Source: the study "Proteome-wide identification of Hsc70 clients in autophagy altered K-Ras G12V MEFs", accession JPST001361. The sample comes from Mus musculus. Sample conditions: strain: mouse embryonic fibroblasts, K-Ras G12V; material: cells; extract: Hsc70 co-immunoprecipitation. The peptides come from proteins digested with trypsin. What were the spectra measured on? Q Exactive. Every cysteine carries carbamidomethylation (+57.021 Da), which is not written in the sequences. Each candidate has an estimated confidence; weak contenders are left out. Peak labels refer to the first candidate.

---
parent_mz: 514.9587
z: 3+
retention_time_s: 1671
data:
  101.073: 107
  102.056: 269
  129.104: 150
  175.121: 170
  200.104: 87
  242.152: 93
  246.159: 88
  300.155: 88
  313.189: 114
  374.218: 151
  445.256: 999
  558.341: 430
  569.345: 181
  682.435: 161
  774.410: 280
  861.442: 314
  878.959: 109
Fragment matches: 445.256: y4, 558.341: y5, 774.410: y7, 102.056: imm. E, 569.345: b5, 175.121: y1, 682.435: b6, 374.218: y3, 313.189: internal LQA, 101.073: imm. Q, 242.152: internal QL, 246.159: y2, 200.104: internal QA
Match: KQLQALSSELAQAR [99%]
Modified residues: none
Elemental formula: C65H115N21O22
Calculated mass: 1541.8526 Da
Error: +1.1 ppm
Explained intensity: 83%
Cleavages seen: 8 of 13
Source protein: Radixin (Rdx, P26043)
Position in protein: 526-539
Protein's organism: Mus musculus
Neutral mass: 1541.854 Da